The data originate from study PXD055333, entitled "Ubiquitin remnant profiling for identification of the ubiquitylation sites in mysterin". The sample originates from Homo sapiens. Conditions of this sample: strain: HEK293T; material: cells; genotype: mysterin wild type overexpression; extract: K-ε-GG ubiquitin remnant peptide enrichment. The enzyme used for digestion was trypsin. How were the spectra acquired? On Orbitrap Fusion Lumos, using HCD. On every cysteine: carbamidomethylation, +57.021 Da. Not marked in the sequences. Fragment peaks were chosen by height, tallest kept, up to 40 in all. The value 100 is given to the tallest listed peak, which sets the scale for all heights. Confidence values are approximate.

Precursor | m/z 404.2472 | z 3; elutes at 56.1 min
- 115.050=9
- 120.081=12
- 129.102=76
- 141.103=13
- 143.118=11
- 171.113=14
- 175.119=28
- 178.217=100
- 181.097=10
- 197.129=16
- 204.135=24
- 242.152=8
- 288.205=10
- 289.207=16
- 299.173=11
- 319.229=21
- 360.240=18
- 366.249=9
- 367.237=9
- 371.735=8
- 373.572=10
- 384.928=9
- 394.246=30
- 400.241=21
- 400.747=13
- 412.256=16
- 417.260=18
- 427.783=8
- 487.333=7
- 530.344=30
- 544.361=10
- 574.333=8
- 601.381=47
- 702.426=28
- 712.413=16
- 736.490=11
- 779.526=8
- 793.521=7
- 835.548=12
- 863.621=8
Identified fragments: y1 +R 175.119, y2 +K(gg) 417.260, y3 +L 530.344, y4 +A 601.381, y5 +T 702.426, y6++ +P 400.241, b2 +QL 242.152, b3 +G 299.173, b4 +L 412.256, b4-H2O 394.246
Match: QLGLPTALK(gg)R
ID confidence: 0.99
Alternative assignments: n/a
Calculated monoisotopic mass: 1209.7194 Da
Explained intensity: 32%